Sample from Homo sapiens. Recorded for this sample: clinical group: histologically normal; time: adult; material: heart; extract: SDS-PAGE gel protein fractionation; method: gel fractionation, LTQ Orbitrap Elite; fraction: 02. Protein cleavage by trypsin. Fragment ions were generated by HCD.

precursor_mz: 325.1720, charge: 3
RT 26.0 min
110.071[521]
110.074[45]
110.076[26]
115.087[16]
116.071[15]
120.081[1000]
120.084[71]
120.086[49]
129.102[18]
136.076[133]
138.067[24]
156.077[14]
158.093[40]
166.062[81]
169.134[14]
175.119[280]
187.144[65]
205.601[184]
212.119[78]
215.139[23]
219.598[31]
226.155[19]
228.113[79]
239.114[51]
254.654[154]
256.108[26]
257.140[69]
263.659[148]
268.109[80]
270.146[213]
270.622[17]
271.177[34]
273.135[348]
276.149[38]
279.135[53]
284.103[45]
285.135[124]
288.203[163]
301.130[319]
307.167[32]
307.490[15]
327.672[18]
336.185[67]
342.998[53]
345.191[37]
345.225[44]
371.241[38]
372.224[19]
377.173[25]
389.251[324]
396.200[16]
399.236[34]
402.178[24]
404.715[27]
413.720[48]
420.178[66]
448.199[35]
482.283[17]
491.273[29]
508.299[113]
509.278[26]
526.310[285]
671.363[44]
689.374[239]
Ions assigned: 175.119 -> y_1, 288.203 -> y_2, 389.251 -> y_3, 526.310 -> y_4, 263.659 -> y_4++, 689.374 -> y_5, 345.191 -> y_5++, 413.720 -> y_6++, 276.149 -> y_6+++, 285.135 -> b_2, 448.199 -> b_3, 158.093 -> y_1-NH3, 271.177 -> y_2-NH3, 371.241 -> y_3-H2O, 372.224 -> y_3-NH3, 508.299 -> y_4-H2O, 254.654 -> y_4-H2O++, 671.363 -> y_5-H2O, 336.185 -> y_5-H2O++, 404.715 -> y_6-H2O++, 257.140 -> a_2, 187.144 -> internal TL-CO, 215.139 -> internal TL, 239.114 -> internal HT, 273.135 -> internal HY-CO, 301.130 -> internal HY, 402.178 -> internal YHT, 110.071 -> immonium H, 120.081 -> immonium F, 136.076 -> immonium Y
Top candidate: FHYHTLR (99%)
Calculated mass: 972.4930 Da
Precursor mass error: +1.2 ppm
Precursor neutral mass: 972.494 Da
Residues whose order the peaks leave open: none